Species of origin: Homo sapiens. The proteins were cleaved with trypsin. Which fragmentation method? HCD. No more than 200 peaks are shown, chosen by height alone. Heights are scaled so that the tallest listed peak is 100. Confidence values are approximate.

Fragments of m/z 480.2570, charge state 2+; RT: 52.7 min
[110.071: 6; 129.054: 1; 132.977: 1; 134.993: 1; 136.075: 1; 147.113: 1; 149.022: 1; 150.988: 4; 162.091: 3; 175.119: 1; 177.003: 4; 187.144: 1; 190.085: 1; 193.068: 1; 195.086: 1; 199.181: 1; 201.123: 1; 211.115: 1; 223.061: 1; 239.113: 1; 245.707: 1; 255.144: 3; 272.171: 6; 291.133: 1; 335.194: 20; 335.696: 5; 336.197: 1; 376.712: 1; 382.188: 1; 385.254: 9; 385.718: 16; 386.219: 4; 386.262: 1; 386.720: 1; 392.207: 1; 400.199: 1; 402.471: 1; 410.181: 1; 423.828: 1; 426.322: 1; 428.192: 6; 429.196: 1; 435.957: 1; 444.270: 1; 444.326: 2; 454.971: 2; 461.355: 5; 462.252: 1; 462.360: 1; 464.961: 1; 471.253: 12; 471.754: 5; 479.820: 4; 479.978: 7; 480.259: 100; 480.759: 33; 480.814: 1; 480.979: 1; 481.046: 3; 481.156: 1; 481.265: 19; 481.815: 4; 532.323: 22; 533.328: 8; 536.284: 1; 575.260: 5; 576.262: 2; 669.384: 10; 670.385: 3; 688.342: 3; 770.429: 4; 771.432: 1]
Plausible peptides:
- [Acetyl]-FTHFLPR | 99%
Mods: acetylation on the N-terminus
Chemical formula: C47H66N12O10
Matched intensity: 80%
Neutral mass: 958.499 Da
Residues the ladder does not order: none
Peak identities:
y(1)	175.12
y(2)	272.17
y(3)	385.25
y(4)	532.32
y(5)	669.38
y(5)++	335.19
y(6)	770.43
y(6)++	385.72
b(1)	190.09
b(2)	291.13
b(3)	428.19
b(4)	575.26
b(5)	688.34
y(2)-NH3	255.14
y(6)-H2O++	376.71
b(3)-H2O	410.18
a(1)	162.09
a(3)	400.20
prec-H2O++	471.25
prec++	480.26
internal TH	239.11
Imm-H	110.07
y(5)++ iso1	335.70
y(5)++ iso2	336.20
y(6)++ iso1	386.22
y(3) iso1	386.26
y(6)++ iso2	386.72
b(3) iso1	429.20
prec-H2O++ iso1	471.75
prec++ iso1	480.76
y(4) iso1	533.33
b(4) iso1	576.26
y(5) iso1	670.39
y(6) iso1	771.43